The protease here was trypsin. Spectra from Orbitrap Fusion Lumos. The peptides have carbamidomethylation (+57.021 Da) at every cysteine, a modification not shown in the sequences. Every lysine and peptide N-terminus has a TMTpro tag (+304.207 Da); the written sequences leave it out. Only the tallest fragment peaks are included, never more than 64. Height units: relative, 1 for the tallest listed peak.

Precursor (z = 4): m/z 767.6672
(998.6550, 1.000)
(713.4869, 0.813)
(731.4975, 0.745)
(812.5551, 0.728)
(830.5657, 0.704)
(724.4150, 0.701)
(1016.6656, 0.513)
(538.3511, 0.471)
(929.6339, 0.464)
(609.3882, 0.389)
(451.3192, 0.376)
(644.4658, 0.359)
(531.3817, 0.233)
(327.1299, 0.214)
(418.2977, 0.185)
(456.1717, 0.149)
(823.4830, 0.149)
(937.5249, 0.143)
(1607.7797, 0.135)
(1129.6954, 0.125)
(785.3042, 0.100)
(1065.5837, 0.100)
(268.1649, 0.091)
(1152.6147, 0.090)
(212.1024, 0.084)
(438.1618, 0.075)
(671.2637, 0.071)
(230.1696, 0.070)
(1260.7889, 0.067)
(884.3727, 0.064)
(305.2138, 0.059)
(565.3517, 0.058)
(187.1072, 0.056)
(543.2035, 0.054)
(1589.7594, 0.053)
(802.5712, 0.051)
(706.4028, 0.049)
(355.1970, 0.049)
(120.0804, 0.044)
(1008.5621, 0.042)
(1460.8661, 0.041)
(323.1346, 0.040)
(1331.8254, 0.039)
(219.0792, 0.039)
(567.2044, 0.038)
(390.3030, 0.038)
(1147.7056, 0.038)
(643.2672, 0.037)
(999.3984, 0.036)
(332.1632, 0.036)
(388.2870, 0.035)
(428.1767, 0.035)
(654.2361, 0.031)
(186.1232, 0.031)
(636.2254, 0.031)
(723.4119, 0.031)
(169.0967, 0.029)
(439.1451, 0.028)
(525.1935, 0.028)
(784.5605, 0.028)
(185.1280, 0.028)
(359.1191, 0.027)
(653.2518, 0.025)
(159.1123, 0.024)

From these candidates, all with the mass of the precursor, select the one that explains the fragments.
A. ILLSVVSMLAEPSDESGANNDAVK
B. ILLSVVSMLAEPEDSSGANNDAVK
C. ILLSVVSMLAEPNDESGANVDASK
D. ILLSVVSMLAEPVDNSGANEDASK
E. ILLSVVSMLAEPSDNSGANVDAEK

The answer is C. The b and y ion matches total 13 for A, 13 for B, 21 for C, 16 for D and 13 for E.

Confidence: confident
Annotation:
y1 +K 451.32
y2 +S 538.35
y3 +A 609.39
y4 +D 724.42
y5 +V 823.48
y6 +N 937.52
y7 +A 1008.56
y8 +G 1065.58
y9 +S 1152.61
y13 1607.78
b1 +I 418.30
b2 +L 531.38
b3 +L 644.47
b4 +S 731.50
b5 +V 830.57
b6 +V 929.63
b7 +S 1016.67
b8 +M 1147.71
b9 +L 1260.79
b10 +A 1331.83
b11 +E 1460.87
y4-H2O 706.40
y13-H2O 1589.76
b4-H2O 713.49
b5-H2O 812.56
b7-H2O 998.66
b8-H2O 1129.70
a1 390.30
a5 802.57
int(SV-CO) 159.11
int(SV-H2O) 169.10
int(LA) 185.13
int(SV) 187.11
int(PN) 212.10
int(SM) 219.08
int(PND) 327.13
int(SML) 332.16
int(NDE) 359.12
int(EPND) 456.17
int(PNDES) 543.20
tag ion 305.21